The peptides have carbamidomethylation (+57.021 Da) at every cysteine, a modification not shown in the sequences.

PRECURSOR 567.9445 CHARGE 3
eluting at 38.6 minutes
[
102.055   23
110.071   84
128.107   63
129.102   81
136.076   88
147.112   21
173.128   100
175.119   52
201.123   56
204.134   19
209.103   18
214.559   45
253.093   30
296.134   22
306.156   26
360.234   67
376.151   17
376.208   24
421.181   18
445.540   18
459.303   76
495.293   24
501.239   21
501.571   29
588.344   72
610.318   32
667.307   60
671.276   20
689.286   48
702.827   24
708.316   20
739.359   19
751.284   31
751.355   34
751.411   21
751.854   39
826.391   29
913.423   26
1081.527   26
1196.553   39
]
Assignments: 102.055 is imm. E, 110.071 is imm. H, 136.076 is imm. Y, 173.128 is a2, 175.119 is y1, 201.123 is b2, 209.103 is int(AH), 253.093 is int(HD), 306.156 is int(PAH), 360.234 is y3, 376.208 is y6^2, 421.181 is int(PAHD), 459.303 is y4, 501.239 is y13^3, 501.571 is y13^3+i, 588.344 is y5, 667.307 is y11^2, 702.827 is y12^2, 751.355 is y13^2, 751.411 is y6, 751.854 is y13^2+i, 1081.527 is y9, 1196.553 is y10
Peptide call: VTPAHDTNDYEVGKR, 0.99
Modified residues: none; Bond coverage: 10 of 14; Order taken from the database: V1-T2, T7-D9, G13-K14

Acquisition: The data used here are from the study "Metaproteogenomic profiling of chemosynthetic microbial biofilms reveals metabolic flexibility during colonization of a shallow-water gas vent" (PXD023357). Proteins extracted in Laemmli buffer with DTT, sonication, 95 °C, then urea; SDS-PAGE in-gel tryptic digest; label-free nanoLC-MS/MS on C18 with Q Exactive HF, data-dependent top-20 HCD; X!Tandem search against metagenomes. Protein cleavage by trypsin.